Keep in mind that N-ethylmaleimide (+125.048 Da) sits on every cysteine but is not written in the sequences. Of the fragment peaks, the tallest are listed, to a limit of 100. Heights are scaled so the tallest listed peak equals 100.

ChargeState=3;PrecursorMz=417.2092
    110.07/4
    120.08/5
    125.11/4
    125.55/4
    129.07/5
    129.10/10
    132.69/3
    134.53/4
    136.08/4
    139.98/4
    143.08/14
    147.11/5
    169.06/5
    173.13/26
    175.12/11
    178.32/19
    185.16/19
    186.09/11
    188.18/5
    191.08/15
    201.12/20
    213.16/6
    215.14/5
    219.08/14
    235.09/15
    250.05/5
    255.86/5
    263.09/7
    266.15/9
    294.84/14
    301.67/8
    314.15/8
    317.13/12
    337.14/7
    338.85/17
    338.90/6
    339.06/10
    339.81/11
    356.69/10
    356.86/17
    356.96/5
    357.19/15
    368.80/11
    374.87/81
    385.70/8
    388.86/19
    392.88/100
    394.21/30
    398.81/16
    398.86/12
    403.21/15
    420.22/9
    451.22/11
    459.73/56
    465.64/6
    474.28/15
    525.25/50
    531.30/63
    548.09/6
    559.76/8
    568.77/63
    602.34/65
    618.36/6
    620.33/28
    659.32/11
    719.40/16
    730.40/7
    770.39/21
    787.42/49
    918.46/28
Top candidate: LSMMGQAGGGGRK (99%)
Molecular formula: C49H88N18O16S2
Neutral mass: 1248.606 Da
Residues whose order the peaks leave open: G9-R12
Labelled peaks: AG internal 129.07 | y1-H2O 129.10 | y1 147.11 | a2 173.13 | GQ internal 186.09 | SM-CO internal 191.08 | b2 201.12 | SM internal 219.08 | MM-CO internal 235.09 | MM internal 263.09 | y6++ 266.15 | y7++ 301.67 | b3-H2O 314.15 | MGQ internal 317.13 | y8-NH3++ 357.19 | y9-NH3++ 385.70 | y9++ 394.21 | y10-NH3++ 451.22 | y10++ 459.73 | y5 474.28 | y11++ 525.25 | y6 531.30 | y12-H2O++ 559.76 | y12++ 568.77 | y7 602.34 | y8 730.40 | y9-NH3 770.39 | y9 787.42 | y10 918.46

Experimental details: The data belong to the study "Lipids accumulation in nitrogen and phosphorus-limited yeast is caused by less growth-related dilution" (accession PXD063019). Species listed for the study: Yarrowia lipolytica and Rhodotorula toruloides. Sample details: strain: IFO0880; material: cells; method: label-free data-dependent acquisition, Orbitrap Fusion Lumos. Digestion of the proteins employed trypsin. Tandem mass spectra were obtained by HCD.